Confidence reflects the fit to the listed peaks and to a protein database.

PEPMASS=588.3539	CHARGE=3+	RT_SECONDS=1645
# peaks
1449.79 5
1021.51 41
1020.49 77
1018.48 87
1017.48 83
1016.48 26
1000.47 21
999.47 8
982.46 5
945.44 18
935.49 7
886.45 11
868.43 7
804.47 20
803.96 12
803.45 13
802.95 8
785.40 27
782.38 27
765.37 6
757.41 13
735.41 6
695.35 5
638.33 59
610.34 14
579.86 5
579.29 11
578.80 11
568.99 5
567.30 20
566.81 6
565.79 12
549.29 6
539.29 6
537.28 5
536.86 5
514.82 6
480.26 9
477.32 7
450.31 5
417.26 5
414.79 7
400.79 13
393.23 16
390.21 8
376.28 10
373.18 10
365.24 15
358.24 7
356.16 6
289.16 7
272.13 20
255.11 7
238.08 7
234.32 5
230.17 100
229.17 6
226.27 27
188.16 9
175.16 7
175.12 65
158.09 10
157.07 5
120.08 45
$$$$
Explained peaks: 376.28 = y1, 477.32 = y2, 735.41 = y4, 935.49 = y6, 358.24 = b2^2+, 414.79 = b3^2+, 450.31 = b4^2+, 514.82 = b5^2+, 230.17 = whole tag
Potential peptides:
1. (tmt)-K(tmt)QLAEEETK(tmt) (good)
Modified residues: a TMT 6/10/11-plex tag on the N-terminus, a TMT 6/10/11-plex tag on K1 and a TMT 6/10/11-plex tag on K9
Calculated mass: 1762.0445 Da
Explained intensity: 14%
Bonds covered: 6 of 8
Protein: E3 ubiquitin-protein ligase HUWE1 (HUWE1, Q7Z6Z7)
Observed mass: 1762.040 Da
Residues the ladder does not order: K1-Q2

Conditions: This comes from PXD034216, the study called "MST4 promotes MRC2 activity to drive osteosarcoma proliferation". Organism(s): Homo sapiens. Sample details: strain: SaOS-2; material: osteosarcoma cells; tmt mix: MST4 overexpression and empty vector control, three replicates each. Cleaved with trypsin. MS2 spectra: HCD, acquired on Orbitrap Fusion.